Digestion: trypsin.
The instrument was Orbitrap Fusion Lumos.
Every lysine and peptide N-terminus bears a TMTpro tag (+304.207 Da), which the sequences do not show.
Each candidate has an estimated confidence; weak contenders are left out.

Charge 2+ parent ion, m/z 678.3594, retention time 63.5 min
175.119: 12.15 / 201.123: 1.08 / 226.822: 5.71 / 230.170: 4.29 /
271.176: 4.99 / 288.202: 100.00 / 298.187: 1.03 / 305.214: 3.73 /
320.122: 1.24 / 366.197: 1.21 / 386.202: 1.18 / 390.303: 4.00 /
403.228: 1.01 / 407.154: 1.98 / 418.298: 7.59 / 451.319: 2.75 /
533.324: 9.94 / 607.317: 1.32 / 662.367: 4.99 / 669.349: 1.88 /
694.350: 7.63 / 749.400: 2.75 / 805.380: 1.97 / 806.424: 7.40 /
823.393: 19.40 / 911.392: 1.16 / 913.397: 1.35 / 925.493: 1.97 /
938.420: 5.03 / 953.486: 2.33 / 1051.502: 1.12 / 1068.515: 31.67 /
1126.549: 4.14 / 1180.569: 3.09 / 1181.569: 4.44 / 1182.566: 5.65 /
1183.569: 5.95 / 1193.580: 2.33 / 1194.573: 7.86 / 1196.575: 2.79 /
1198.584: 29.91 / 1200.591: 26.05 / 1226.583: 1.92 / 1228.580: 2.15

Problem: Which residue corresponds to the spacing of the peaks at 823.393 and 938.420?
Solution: The spacing of 115.027 matches aspartate (D), whose residue mass is 115.027.

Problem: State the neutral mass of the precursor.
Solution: (m/z − 1.00728) × 2 = 1354.704 Da.

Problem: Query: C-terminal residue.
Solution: Arginine [R].

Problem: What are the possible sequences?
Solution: IDESGFDIR (prob. 99%)

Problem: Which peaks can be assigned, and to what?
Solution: 175.119 y1, 271.176 y2-NH3, 288.202 y2, 305.214 intact tag, 320.122 internal GFD, 386.202 y3-NH3, 390.303 a1, 403.228 y3, 407.154 internal SGFD, 418.298 b1, 533.324 b2, 607.317 y5, 662.367 b3, 669.349 parent-H2O^2, 694.350 y6, 749.400 b4, 805.380 y7-H2O, 806.424 b5, 823.393 y7, 925.493 a6, 938.420 y8, 953.486 b6, 1068.515 b7